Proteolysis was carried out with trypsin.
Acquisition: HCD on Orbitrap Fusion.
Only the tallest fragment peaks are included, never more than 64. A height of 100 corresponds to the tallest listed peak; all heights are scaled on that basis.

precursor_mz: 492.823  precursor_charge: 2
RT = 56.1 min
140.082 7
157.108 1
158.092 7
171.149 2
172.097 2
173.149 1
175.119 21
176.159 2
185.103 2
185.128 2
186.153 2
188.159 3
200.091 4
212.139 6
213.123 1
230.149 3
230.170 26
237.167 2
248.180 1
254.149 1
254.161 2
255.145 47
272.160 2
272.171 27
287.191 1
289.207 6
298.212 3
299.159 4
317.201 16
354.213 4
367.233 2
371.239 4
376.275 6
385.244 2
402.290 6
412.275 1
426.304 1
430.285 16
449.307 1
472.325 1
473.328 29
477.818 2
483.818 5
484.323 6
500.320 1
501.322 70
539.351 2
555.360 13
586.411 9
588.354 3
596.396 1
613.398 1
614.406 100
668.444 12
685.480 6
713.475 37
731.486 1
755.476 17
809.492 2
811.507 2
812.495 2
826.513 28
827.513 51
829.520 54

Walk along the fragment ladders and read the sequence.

The precursor sits at m/z 492.823 with charge 2+, so the neutral mass is 983.631 Da.

For the y series, read from the C-terminus and start from water plus a proton (19.018):
y1 175.119: +156.101 = R
y2 272.171: +97.052 = P
y3 371.239: +99.068 = V
y4 484.323: +113.084 = L/I
y5 555.360: +71.037 = A
y6 668.444: +113.084 = L/I
Beyond the last y ion, up to the whole peptide (MH+): 316.19 = S with the terminal +229.16

b ions: N-terminus first, starting mass one proton (1.007):
b1 317.201: +316.194 = S with the terminal +229.16
b2 430.285: +113.084 = L/I
b3 501.322: +71.037 = A
b4 614.406: +113.084 = L/I
b5 713.475: +99.069 = V
Beyond the last b ion, up to the whole peptide (MH+, less water): 253.15 = a gap (could be P + R, in either order)

With a calculated mass of 983.633 Da, [+229.1629]-SIALVPR is the matched peptide. The steps do not tell L from I, so the letters chosen there are not shown by the ladders.

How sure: very strong, 99%
Fragment assignments:
175.12 → y1
272.17 → y2
371.24 → y3
484.32 → y4
555.36 → y5
668.44 → y6
317.20 → b1
430.29 → b2
501.32 → b3
614.41 → b4
713.48 → b5
157.11 → y1-H2O
158.09 → y1-NH3
254.16 → y2-H2O
255.15 → y2-NH3
354.21 → y3-NH3
412.28 → b2-H2O
596.40 → b4-H2O
289.21 → a1
402.29 → a2
473.33 → a3
586.41 → a4
685.48 → a5
483.82 → p-H2O 2+
185.13 → internal-IA
298.21 → internal-IAL
230.17 → whole tag